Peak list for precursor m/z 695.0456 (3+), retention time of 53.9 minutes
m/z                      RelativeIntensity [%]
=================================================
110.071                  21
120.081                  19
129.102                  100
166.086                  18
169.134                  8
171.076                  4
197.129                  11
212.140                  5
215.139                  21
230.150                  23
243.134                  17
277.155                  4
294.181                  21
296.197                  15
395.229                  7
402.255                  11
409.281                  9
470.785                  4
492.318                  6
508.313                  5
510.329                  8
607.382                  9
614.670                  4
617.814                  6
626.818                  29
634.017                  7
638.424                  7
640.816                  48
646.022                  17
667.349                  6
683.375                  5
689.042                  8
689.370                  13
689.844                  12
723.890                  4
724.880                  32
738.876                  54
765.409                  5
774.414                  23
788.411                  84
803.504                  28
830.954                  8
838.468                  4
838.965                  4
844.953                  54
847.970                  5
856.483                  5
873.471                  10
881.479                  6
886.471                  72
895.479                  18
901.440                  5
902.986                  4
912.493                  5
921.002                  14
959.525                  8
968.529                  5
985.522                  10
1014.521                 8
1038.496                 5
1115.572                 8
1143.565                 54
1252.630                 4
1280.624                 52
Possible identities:
#1 LEEATRVSQEHPVVLTKF	almost certain
Modified residues: none | Intensity explained: 72% | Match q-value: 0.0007 | Protein: Carbamoyl-phosphate synthase [ammonia], mitochondrial (CPS1, P31327) | Protein's organism: Homo sapiens | Precursor neutral mass: 2082.115 Da
Ion assignments: 788.411 [b14^2] | 886.471 [b8] | 738.876 [b13^2] | 1143.565 [b10] | 844.953 [b15^2] | 1280.624 [b11] | 640.816 [b11^2] | 803.504 [y7] | 230.150 [int TK] | 215.139 [a2] | 294.181 [y2] | 110.071 [immonium H] | 120.081 [immonium F] | 895.479 [b16^2] | 166.086 [y1] | 243.134 [b2] | 296.197 [int PVV] | 921.002 [y16^2] | 689.370 [parent-NH3^3] | 197.129 [int PV] | 402.255 [y7^2] | 985.522 [y17^2] | 607.382 [y5] | 409.281 [int PVVL] | 1014.521 [b9] | 689.042 [parent-H2O^3] | 1115.572 [a10] | 959.525 [b17^2] | 169.134 [int PV-CO] | 510.329 [int PVVLT] | 395.229 [y3] | 638.424 [int PVVLTK] | 508.313 [y4] | 856.483 [y15^2] | 212.140 [int TK-H2O] | 847.970 [y15-NH3^2] | 912.493 [y16-NH3^2] | 683.375 [y12-H2O^2] | 277.155 [y2-NH3] | 470.785 [y8^2] | 1252.630 [a11]

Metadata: organism=Homo sapiens. The sample: extract: HLA-I bound peptides (immunoprecipitation). The experiment did not involve protease digestion of the sample. Fragmentation by HCD; spectra measured on Orbitrap Fusion Lumos.